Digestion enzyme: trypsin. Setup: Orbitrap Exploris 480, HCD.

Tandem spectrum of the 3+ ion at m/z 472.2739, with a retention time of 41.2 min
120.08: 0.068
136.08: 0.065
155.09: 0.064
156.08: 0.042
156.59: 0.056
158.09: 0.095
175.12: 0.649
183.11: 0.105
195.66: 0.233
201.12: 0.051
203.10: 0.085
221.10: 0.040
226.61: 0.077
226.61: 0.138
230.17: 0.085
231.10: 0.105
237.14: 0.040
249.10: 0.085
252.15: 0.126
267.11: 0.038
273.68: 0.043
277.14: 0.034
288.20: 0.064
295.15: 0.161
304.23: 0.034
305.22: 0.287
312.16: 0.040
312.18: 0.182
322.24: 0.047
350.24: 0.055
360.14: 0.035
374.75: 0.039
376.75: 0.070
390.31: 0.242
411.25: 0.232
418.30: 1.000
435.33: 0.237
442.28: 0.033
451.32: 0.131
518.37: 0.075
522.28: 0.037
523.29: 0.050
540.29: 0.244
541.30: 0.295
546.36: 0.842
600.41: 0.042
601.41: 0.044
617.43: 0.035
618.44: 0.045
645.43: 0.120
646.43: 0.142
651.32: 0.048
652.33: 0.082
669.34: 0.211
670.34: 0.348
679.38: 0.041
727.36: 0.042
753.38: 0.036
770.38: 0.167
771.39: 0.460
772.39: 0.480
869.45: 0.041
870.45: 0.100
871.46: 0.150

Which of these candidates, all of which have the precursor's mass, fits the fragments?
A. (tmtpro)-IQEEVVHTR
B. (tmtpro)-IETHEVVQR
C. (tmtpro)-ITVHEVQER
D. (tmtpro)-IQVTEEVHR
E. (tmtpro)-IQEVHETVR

Answer D: (tmtpro)-IQVTEEVHR.

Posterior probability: 0.99
Fragment matches: y1 = 175.12, y2 = 312.18, y2++ = 156.59, y3 = 411.25, y4 = 540.29, y5 = 669.34, y6 = 770.38, y7 = 869.45, b1 = 418.30, b2 = 546.36, b3 = 645.43, y1-NH3 = 158.09, y2-NH3 = 295.15, y4-H2O = 522.28, y5-H2O = 651.32, a1 = 390.31, a2 = 518.37, a3 = 617.43, VT-H2O internal = 183.11, VT internal = 201.12, TE-CO internal = 203.10, TE internal = 231.10, VH internal = 237.14, TEE internal = 360.14, tag ion = 305.22